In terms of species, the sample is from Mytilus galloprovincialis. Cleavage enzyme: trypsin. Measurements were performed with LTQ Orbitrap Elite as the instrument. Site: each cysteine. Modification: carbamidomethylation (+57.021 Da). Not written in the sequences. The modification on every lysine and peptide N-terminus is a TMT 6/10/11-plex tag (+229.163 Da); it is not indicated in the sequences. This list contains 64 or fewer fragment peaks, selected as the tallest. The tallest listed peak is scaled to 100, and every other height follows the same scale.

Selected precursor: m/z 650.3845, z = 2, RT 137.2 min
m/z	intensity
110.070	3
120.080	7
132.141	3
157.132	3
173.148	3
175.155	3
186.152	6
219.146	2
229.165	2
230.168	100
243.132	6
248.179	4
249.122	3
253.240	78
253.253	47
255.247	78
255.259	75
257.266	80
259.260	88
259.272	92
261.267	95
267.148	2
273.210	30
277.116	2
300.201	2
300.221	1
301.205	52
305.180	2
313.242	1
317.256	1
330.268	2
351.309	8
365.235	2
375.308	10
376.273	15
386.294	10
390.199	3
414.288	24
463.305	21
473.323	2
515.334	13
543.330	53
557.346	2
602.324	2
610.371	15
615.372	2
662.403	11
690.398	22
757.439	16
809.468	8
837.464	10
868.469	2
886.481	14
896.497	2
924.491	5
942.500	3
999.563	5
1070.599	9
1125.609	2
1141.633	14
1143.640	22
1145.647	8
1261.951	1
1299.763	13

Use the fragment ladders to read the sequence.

The precursor, m/z 650.3845 with charge state 2+, has neutral mass 1298.754 Da.

y ladder as read from the C-terminus, with water plus a proton (19.018) as the base:
y1 376.273: +357.255 = K(+229.16)
y2 463.305: +87.032 = S
y3 610.371: +147.066 = F
y4 757.439: +147.068 = F
y5 886.481: +129.042 = E
y6 999.563: +113.082 = L/I
The last y ion falls 300.20 short of MH+, which corresponds to A with the terminal +229.16

b ladder, starting at 1.007 for a proton, read from the N-terminus:
b1 301.205: +300.198 = A with the terminal +229.16
b2 414.288: +113.083 = L/I
b3 543.330: +129.042 = E
b4 690.398: +147.068 = F
b5 837.464: +147.066 = F
b6 924.491: +87.027 = S
The whole peptide (MH+ - H2O) lies 357.26 above the last b ion, matching K(+229.16)

The peptide ALEFFSK is the match, with a theoretical mass of 1298.764 Da. The ladders do not distinguish L from I.

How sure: confident, 99%
What each peak is:
ion	m/z
imm F	120.080
intact tag	230.168
a1	273.210
b1	301.205
y1	376.273
a2	386.294
internal LEF	390.199
b2	414.288
y2	463.305
a3	515.334
b3	543.330
y3	610.371
a4	662.403
b4	690.398
y4	757.439
a5	809.468
b5	837.464
y5-H2O	868.469
y5	886.481
a6	896.497
b6	924.491
y6	999.563
precursor	1299.763